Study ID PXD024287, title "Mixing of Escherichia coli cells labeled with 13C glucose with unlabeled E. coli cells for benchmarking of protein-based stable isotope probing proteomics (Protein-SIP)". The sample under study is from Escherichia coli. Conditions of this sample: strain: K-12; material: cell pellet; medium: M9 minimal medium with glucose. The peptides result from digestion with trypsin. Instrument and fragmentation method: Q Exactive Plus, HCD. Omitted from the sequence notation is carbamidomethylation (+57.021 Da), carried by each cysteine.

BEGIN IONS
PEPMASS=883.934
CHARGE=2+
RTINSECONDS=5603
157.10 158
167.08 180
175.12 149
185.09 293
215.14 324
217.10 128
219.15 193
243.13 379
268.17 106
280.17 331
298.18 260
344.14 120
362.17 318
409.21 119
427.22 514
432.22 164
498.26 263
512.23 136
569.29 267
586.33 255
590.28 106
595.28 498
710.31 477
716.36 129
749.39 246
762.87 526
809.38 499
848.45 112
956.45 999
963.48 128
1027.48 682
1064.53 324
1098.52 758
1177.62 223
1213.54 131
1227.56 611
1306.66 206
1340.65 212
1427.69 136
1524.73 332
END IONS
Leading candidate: IEPSLEAAFVDYGAER
Match confidence: 0.99
Mods: none
Calculated mass: 1765.8523 Da
Bonds covered: 12 of 15
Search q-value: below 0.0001
Source protein: Ribonuclease E (rne, P21513)
Taxon: Escherichia coli
Ion assignments:
y1	175.12
y4	432.22
y5	595.28
y6	710.31
y7	809.38
y8	956.45
y9	1027.48
y10	1098.52
y11	1227.56
y12	1340.65
y13	1427.69
y14	1524.73
y14^2	762.87
b2	243.13
b4	427.22
b4-H2O	409.21
a2	215.14
internal PS-CO	157.10
internal PS-H2O	167.08
internal PS	185.09
internal PSL-H2O	280.17
internal PSL	298.18
internal PSLEA	498.26
internal PSLEAA	569.29
Looks chimeric with: FVDVEITDVYPNSLR, 2+, precursor 883.95. Ions: b3 362.17, y5 586.33, b5 590.28, y6 749.39, y8 963.48, y9 1064.53, y10 1177.62, y11 1306.66